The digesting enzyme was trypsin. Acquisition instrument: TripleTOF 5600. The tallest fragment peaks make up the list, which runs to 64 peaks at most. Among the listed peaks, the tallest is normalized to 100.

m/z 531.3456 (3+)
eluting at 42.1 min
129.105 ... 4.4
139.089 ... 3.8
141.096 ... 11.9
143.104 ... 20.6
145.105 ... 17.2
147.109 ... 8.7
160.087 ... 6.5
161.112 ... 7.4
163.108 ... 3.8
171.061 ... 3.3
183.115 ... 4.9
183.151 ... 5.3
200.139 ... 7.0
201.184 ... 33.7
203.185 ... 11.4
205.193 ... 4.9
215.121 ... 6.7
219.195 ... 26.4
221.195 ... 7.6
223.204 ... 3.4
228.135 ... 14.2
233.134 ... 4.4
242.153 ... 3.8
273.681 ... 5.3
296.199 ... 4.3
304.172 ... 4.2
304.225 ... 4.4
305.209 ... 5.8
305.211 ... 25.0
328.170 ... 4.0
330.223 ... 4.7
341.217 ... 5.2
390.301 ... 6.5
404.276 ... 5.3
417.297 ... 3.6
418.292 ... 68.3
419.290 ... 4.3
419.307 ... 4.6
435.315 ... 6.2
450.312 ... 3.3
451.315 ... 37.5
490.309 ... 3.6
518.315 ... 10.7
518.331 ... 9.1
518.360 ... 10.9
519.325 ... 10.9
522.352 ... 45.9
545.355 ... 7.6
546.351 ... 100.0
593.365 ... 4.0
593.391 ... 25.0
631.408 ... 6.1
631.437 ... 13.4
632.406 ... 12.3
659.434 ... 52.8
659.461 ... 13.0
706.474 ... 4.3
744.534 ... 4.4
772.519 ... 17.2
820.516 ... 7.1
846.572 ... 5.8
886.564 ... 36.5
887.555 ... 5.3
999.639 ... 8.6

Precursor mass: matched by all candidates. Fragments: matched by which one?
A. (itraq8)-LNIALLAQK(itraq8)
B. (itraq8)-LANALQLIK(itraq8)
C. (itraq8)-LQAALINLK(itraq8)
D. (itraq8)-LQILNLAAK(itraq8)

D, namely (itraq8)-LQILNLAAK(itraq8).

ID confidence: secure, 99%
Marked peaks: {"451.32": "y1", "522.35": "y2", "593.39": "y3", "706.47": "y4", "820.52": "y5", "418.29": "b1", "546.35": "b2", "659.43": "b3", "772.52": "b4", "886.56": "b5", "999.64": "b6", "390.30": "a1", "518.36": "a2", "631.44": "a3", "200.14": "LN-28 internal", "228.14": "LN internal", "341.22": "ILN internal", "305.21": "tag ion"}